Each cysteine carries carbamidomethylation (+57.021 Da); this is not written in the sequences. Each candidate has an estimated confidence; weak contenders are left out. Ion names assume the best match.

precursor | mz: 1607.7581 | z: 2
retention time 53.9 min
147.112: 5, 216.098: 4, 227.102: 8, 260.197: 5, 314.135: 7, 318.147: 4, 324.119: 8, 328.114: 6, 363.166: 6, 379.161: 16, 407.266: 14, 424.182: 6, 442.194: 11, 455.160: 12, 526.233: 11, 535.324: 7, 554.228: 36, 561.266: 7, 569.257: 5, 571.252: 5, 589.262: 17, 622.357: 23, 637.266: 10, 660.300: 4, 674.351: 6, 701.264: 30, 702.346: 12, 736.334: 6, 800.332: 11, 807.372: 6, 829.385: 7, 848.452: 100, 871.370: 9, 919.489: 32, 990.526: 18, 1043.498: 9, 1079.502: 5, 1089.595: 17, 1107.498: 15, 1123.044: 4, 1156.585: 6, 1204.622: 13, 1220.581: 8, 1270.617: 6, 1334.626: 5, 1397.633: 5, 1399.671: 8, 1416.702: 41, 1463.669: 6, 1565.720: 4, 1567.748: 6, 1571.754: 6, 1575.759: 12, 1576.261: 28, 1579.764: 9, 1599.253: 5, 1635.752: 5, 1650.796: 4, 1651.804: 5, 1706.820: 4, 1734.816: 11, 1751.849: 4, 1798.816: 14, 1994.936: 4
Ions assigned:
848.452 y7+
1416.702 y13+
554.228 b5+
919.489 y8+
701.264 b6+
1576.261 p-CH4SO++ M+1
622.357 y5+
990.526 y9+
589.262 int(PESQF)
1089.595 y10+
1107.498 b10+
1798.816 b16+
407.266 y3+
1204.622 y11+
455.160 b4+
1575.759 p-CH4SO++
702.346 int(PESQFI)
800.332 b7+
526.233 a5+
442.194 int(PESQ)
1734.816 y16-NH3+
637.266 b6-CH4SO+
1579.764 y14+
871.370 b8+
1043.498 b10-CH4SO+
1220.581 b11+
324.119 b3+
227.102 int(PE)
1399.671 y13-NH3+
535.324 y4+
314.135 int(PES)
736.334 b7-CH4SO+
1463.669 b13+
807.372 b8-CH4SO+
328.114 int(PDD)
363.166 int(SQF)
1156.585 b11-CH4SO+
1571.754 b15-CH4SO+
569.257 int(PDDVAA)
1635.752 b15+
1079.502 a10+
1651.804 y15+ M+1
147.112 y1+
260.197 y2+
1599.253 p-NH3++
1334.626 b12+
1123.044 y20++
1751.849 y16+
1650.796 y15+
318.147 int(M[Oxidation]VA)
216.098 int(SQ)
1994.936 y18+
Proposed sequence: [Gln->pyro-Glu]-QPDMVM[Oxidation]VAVHLNETAYPDDVAAPESQFIK [0.99]
Chemical formula: C142H216N34O47S2
Theoretical neutral mass: 3213.4999 Da
Mass error: +0.6 ppm
Matched intensity: 90%
Bonds covered: 24 of 28
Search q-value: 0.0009
Residues the ladder does not order: Q1-D3, P17-D18, P23-E24

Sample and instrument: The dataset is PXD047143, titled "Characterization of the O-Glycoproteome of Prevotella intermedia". In terms of species, the sample is from Prevotella intermedia ATCC 25611 = DSM 20706. Sample details: strain: ATCC 25611. The protease here was trypsin. Instrument used: Orbitrap Fusion Lumos.